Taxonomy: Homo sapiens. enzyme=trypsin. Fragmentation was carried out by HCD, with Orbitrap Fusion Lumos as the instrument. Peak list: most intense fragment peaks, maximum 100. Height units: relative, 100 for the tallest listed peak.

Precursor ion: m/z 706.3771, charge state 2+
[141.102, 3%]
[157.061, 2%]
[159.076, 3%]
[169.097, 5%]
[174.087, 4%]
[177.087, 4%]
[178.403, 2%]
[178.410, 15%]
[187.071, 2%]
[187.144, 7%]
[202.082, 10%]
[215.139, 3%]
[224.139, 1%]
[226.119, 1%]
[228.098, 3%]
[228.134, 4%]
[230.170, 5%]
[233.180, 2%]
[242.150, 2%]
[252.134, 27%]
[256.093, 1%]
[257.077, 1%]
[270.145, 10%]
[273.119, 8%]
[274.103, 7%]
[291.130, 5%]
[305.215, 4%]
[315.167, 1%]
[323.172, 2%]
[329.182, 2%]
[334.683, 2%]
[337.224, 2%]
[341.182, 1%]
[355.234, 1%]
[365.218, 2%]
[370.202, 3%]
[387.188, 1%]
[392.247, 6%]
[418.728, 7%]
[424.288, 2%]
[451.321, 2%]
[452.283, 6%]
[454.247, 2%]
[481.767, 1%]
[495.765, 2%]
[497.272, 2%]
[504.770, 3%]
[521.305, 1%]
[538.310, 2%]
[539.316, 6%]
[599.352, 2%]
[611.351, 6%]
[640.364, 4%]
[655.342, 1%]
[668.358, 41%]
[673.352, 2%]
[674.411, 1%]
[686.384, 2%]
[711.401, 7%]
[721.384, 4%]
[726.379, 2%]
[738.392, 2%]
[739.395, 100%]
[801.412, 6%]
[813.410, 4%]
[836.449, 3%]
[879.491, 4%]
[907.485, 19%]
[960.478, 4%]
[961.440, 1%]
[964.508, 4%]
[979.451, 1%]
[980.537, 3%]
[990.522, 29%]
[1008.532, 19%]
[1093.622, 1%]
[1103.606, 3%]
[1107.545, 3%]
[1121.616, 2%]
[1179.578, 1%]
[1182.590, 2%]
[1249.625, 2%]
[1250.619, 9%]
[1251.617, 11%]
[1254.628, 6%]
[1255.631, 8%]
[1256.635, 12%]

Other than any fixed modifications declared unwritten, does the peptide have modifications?
Yes, the peptide carries a TMTpro tag on the N-terminus.

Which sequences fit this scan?
[TMTpro]-SFEAPATINSA [90%]

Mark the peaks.
141.102: int AP-CO, 159.076: y2-H2O, 169.097: int AP, 174.087: int NS-CO, 177.087: y2, 187.144: int TI-CO, 202.082: int NS, 215.139: int TI, 228.134: int IN, 252.134: int PAT-H2O, 270.145: int PAT, 273.119: y3-H2O, 274.103: y3-NH3, 291.130: y3, 305.215: intact tag, 315.167: int INS, 329.182: int TIN, 341.182: int APAT, 387.188: y4-NH3, 392.247: b1, 497.272: int PATIN, 521.305: b2-H2O, 539.316: b2, 640.364: a3, 655.342: y7-H2O, 668.358: b3, 673.352: y7, 711.401: a4, 721.384: b4-H2O, 726.379: y8-H2O, 739.395: b4, 836.449: b5, 879.491: a6, 907.485: b6, 980.537: a7, 990.522: b7-H2O, 1008.532: b7, 1093.622: a8, 1103.606: b8-H2O, 1121.616: b8

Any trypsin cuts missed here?
None were missed.

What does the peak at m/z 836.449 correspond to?
Peak m/z 836.449 -> b5: the first 5 residues (SFEAP), charge 1+.

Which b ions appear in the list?
b1, b2, b3, b4, b5, b6, b7 and b8.

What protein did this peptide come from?
Serine-threonine kinase receptor-associated protein (STRAP, Q9Y3F4), residues 219 to 229.